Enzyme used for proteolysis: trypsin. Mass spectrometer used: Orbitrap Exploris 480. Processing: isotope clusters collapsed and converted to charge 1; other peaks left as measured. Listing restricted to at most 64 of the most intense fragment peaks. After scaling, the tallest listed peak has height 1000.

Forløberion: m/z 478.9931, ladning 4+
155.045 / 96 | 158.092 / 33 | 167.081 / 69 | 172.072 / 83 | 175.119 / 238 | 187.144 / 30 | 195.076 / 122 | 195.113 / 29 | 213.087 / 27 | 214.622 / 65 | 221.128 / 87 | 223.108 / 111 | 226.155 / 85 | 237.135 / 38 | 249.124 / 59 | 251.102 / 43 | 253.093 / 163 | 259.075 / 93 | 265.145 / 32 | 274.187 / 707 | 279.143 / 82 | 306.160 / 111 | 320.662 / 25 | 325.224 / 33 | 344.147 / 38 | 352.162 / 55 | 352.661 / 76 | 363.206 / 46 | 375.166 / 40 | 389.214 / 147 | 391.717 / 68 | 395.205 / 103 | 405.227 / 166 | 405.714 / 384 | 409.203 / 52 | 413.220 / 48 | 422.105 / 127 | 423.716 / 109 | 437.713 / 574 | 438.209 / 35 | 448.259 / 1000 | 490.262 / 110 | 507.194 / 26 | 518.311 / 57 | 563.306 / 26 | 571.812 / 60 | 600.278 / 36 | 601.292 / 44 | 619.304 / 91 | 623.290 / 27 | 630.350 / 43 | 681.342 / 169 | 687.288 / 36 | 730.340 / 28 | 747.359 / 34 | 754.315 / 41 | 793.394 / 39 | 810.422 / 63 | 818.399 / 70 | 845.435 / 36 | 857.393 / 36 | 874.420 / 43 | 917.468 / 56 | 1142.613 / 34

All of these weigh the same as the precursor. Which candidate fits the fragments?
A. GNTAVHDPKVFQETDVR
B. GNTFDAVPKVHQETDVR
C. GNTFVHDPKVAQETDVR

C (GNTFVHDPKVAQETDVR). Count the b and y ions that match: 8 for A, 8 for B and 12 for C.

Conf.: confident, 99%
Marked peaks: 155.045 -> b2-NH3 | 158.092 -> y1-NH3 | 172.072 -> b2 | 175.119 -> y1 | 195.113 -> y3++ | 274.187 -> y2 | 325.224 -> internal-PKV | 352.162 -> internal-VHD | 389.214 -> y3 | 490.262 -> y4 | 571.812 -> y10++ | 601.292 -> y5-H2O | 619.304 -> y5 | 730.340 -> y6-NH3 | 747.359 -> y6 | 754.315 -> b7-NH3 | 818.399 -> y7 | 917.468 -> y8 | 1142.613 -> y10